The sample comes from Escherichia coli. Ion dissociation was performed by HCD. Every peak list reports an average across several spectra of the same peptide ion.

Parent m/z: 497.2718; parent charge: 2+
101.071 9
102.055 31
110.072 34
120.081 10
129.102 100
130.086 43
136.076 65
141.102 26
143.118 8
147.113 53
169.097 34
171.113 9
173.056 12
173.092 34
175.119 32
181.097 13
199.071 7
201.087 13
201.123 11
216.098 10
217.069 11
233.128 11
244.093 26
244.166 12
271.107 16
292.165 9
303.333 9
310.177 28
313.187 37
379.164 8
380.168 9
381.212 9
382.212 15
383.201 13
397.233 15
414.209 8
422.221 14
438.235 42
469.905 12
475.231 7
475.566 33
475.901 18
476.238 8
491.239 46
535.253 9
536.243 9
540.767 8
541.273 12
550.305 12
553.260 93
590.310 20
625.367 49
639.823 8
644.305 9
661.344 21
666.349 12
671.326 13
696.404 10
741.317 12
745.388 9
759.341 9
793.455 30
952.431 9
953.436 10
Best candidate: (+58.01)-AAPAPAAAAPK (prob. 0.99)
Modified residues: carboxymethylation on the N-terminus | Intensity explained: 33% | Backbone bonds with an ion: 5 of 10 | Protein match: PTS system mannose-specific EIIAB component (manX, P69797) | Position in protein: 137-147 | Species: Escherichia coli
Peaks accounted for: 129.102 y1-H2O, 147.113 y1, 625.367 y7, 130.086 y1-NH3, 313.187 y7++, 173.092 a2, 102.055 a1, 793.455 y9, 382.212 int(PAAAA), 397.233 y9++, 201.087 b2, 244.166 y2, 696.404 y8